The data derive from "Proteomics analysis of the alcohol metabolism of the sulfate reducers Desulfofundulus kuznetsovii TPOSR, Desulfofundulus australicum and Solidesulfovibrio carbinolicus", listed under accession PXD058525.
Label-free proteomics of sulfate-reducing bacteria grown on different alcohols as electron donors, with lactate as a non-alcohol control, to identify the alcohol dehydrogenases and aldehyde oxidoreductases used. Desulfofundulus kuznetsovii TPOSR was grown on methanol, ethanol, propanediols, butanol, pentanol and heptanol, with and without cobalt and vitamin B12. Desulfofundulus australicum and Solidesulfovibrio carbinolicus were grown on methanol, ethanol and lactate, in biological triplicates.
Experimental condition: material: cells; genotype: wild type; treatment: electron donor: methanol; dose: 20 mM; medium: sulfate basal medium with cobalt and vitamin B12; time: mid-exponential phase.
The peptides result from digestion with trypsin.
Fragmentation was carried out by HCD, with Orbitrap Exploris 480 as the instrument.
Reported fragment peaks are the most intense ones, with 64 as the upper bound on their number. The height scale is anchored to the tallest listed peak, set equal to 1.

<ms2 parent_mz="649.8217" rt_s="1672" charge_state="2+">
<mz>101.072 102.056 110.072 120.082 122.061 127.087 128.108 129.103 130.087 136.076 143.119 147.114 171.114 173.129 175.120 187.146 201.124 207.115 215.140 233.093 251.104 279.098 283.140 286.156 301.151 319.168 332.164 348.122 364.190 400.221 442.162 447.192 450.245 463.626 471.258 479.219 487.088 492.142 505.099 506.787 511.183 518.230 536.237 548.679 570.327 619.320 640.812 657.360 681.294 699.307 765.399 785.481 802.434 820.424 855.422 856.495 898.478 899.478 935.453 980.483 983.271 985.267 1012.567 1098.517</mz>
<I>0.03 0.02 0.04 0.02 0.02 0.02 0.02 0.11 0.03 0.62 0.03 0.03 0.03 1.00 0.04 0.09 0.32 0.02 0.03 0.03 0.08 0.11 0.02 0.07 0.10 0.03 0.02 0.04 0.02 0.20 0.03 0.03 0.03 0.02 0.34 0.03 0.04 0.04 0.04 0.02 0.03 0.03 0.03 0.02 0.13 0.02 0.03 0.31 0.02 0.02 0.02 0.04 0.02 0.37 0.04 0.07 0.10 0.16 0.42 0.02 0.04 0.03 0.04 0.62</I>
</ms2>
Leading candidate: SLYDYSVAVN[Ammonia-loss]GK
Posterior probability: 75%
Neutral mass: 1297.629 Da
Explained peaks: 173.129: a2, 1098.517: y10, 136.076: Y immonium, 935.453: y9, 820.424: y8, 471.258: y5, 201.124: b2, 657.360: y7, 400.221: y4, 570.327: y6, 129.103: y1-H2O, 279.098: internal-YD, 301.151: y3, 251.104: internal-YS, 147.114: y1, 143.119: internal-VA-CO, 442.162: internal-YDY, 233.093: internal-YS-H2O, 171.114: internal-VA, 479.219: b4, 130.087: y1-NH3, 640.812: precursor-H2O^2+, 364.190: b3, 283.140: y3-H2O, 980.483: b9-H2O